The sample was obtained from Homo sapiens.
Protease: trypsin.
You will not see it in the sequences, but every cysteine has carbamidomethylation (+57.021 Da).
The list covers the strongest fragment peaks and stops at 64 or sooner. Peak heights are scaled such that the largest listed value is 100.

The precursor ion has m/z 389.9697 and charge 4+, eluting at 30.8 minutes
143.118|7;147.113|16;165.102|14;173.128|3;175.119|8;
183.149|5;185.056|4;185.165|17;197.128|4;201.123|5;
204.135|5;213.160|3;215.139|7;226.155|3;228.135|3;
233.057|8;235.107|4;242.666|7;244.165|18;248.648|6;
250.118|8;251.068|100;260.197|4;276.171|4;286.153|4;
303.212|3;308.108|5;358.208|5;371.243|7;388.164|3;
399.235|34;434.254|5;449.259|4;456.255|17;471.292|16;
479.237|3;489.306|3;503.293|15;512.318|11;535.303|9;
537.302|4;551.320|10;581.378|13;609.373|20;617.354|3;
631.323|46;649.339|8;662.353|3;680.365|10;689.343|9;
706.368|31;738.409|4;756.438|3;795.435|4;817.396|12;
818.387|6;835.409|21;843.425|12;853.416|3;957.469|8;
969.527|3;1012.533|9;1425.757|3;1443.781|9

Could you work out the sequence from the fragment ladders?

The precursor's neutral mass is 1555.850 Da, given m/z 389.9697 and charge 4+.

y ladder from the C-terminus, baseline water + proton = 19.018:
y1 147.113: +128.095 = K
y2 303.212: +156.099 = R
y3 434.254: +131.042 = M
y4 535.303: +101.049 = T
y5 649.339: +114.036 = N
y6 706.368: +57.029 = G
y7 835.409: +129.041 = E
y? 1443.781: +608.372 = a stretch that the mass alone does not identify
What is left from the last y ion to MH+: 113.08 = L/I

Here is the b series, read from the N-terminus and starting from a proton (1.007):
b? 399.235: +398.228 = a stretch that the mass alone does not identify
b? 512.318: +113.083 = L/I
b? 609.373: +97.055 = P

The complement of y 1443.781 lies 285.15 from b 399.235: a gap that fits E + R, or V + W (order open)
The complement of y 835.409 lies 113.08 from b 609.373: L/I

Sequence with mass gaps: L<285.15>LPLEGNTMRK. L = Leu or Ile.

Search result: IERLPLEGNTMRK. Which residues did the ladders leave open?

285.15 = ER (calculated 285.144)
The peptide's calculated mass is 1555.850 Da.

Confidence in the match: 0.99
Peak assignments: 147.113: y1; 303.212: y2; 434.254: y3; 535.303: y4; 649.339: y5; 706.368: y6; 835.409: y7; 1443.781: y12; 399.235: b3; 512.318: b4; 609.373: b5; 689.343: y6-NH3; 817.396: y7-H2O; 818.387: y7-NH3; 1425.757: y12-H2O; 215.139: a2; 371.243: a3; 581.378: a5
Probably mixed in: VINYEEFKK [z=3] - 213.160: b2; 551.320: y4; 680.365: y5; 843.425: y6; 957.469: y7